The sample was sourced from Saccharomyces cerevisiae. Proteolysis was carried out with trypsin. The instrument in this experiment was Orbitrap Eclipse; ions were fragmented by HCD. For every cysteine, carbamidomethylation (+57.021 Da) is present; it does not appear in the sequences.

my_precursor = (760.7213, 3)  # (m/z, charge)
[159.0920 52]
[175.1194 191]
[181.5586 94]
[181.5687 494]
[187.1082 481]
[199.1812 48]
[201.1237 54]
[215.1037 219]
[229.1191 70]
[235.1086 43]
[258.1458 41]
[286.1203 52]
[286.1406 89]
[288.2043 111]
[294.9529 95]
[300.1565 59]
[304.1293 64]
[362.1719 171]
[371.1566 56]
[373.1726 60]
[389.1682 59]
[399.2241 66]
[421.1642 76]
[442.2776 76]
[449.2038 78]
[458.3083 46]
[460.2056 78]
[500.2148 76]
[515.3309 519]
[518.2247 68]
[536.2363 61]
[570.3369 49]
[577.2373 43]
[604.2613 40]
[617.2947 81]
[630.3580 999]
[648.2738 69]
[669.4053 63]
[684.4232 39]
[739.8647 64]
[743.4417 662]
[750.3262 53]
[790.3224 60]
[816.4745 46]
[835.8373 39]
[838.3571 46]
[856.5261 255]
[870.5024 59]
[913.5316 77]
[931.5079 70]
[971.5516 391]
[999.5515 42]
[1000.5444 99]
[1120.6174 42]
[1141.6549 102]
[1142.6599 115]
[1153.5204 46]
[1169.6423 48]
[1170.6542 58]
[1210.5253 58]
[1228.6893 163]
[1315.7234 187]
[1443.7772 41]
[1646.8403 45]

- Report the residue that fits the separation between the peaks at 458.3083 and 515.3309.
  gap=57.0226; residue=glycine (G); residue mass=57.0215

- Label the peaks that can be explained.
  175.1194 [y1+ +R] | 288.2043 [y2+ +L] | 458.3083 [y3+ +K(+42.01)] | 515.3309 [y4+ +G] | 630.3580 [y5+ +D] | 743.4417 [y6+ +I] | 856.5261 [y7+ +L] | 971.5516 [y8+ +D] | 1141.6549 [y9+ +K(+42.01)] | 1228.6893 [y10+ +S] | 1315.7234 [y11+ +S] | 1443.7772 [y12+ +Q] | 215.1037 [b2+ +DV] | 362.1719 [b3+ +F] | 449.2038 [b4+ +S] | 536.2363 [b5+ +S] | 750.3262 [b7+ +VD] | 518.2247 [b5-H2O+] | 617.2947 [b6-H2O+] | 187.1082 [a2+] | 201.1237 [int(DL-CO)] | 229.1191 [int(DL)] | 235.1086 [int(FS)] | 258.1458 [int(SK(+42.01))] | 286.1406 [int(K(+42.01)D)] | 373.1726 [int(SK(+42.01)D)] | 389.1682 [int(SSVD)] | 399.2241 [int(K(+42.01)DL)] | 460.2056 [int(SSK(+42.01)D)] | 1142.6599 [y9+ isotope]

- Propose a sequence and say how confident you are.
  DVFSSVDSQSSK(+42.01)DLIDGK(+42.01)LR 90%

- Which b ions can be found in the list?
  b2, b3, b4, b5 and b7.

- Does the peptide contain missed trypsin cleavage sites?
  Missed sites: 0.

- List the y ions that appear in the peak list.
  y1, y2, y3, y4, y5, y6, y7, y8, y9, y10, y11 and y12.

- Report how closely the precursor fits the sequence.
  From the calculated m/z, 760.7167, an error of +6.1 ppm follows.